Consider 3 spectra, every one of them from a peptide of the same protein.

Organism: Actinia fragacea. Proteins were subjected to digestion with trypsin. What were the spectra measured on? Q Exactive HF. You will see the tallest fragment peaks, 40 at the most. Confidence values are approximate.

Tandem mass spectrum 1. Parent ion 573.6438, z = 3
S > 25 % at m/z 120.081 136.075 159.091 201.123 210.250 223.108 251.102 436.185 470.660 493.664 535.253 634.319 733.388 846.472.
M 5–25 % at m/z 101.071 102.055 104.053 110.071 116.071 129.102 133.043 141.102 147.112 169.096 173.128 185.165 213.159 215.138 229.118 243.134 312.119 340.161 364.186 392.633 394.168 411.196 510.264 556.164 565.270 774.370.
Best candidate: SYLPAGNAVIVVVC[+57.0215]EK - very high
Peak labels: E immonium at 102.055; y1-H2O at 129.102; C(cam) immonium at 133.043; Y immonium at 136.075; int. PA-CO at 141.102; y1 at 147.112; int. PA at 169.096; int. VI-CO at 185.165; int. VI at 213.159; a2 at 223.108; b2 at 251.102; int. PAGN at 340.161; b3 at 364.186; int. PAGNA at 411.196; y3 at 436.185; int. PAGNAV at 510.264; y4 at 535.253; y5 at 634.319; y6 at 733.388; b8 at 774.370; y7 at 846.472

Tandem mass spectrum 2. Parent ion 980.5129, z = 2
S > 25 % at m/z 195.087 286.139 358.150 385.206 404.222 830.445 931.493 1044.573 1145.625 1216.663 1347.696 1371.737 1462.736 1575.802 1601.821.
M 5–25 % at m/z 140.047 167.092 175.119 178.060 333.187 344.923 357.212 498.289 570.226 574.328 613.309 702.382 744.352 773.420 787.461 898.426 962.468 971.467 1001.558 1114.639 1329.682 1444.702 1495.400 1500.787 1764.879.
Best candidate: ADVVLDMATLTGAQGIATGR - very high
Peak labels: y1 at 175.119; b3 at 286.139; y3 at 333.187; a4 at 357.212; b4 at 385.206; y4 at 404.222; b5 at 498.289; y6 at 574.328; b6 at 613.309; y7 at 702.382; b7 at 744.352; y8 at 773.420; y9 at 830.445; b9-H2O at 898.426; y10 at 931.493; y11 at 1044.573; y12 at 1145.625; y13 at 1216.663; y14-H2O at 1329.682; y14 at 1347.696; y15-H2O at 1444.702; y15 at 1462.736; y16 at 1575.802
Likely also present: GHYTEGAELVDSVLDVVR, 2+, precursor 979.99. Ions: b2 at 195.087; b3 at 358.150; y7 at 787.461; y9 at 1001.558; y10 at 1114.639; y13 at 1371.737; y14 at 1500.787; y15 at 1601.821

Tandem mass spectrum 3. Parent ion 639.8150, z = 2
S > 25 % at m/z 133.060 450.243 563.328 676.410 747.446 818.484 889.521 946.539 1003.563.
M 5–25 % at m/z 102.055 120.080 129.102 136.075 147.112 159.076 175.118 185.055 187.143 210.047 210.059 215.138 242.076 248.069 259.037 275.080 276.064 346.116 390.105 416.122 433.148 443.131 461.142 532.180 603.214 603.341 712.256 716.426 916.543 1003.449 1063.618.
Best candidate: DC[+57.0215]GGAAAILGAFR - very high
Peak labels: F immonium at 120.080; y1 at 175.118; a2 at 248.069; int. C[+57.0215]GG at 275.080; b2 at 276.064; int. C[+57.0215]GGA at 346.116; b4 at 390.105; a5 at 433.148; b5-H2O at 443.131; y4 at 450.243; b5 at 461.142; b6 at 532.180; y5 at 563.328; b7 at 603.214; y6 at 676.410; y7 at 747.446; y8 at 818.484; y9 at 889.521; y10 at 946.539; y11 at 1003.563

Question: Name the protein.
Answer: Probable aminopeptidase NPEPL1 (LOC116306163, A0A6P8IY42, Actinia tenebrosa).

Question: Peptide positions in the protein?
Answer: SYLPAGNAVIVVVCEK (99-114), DCGGAAAILGAFR (277-289), ADVVLDMATLTGAQGIATGR (356-375).

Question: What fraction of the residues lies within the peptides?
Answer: Coverage = 49/503 residues = 10%.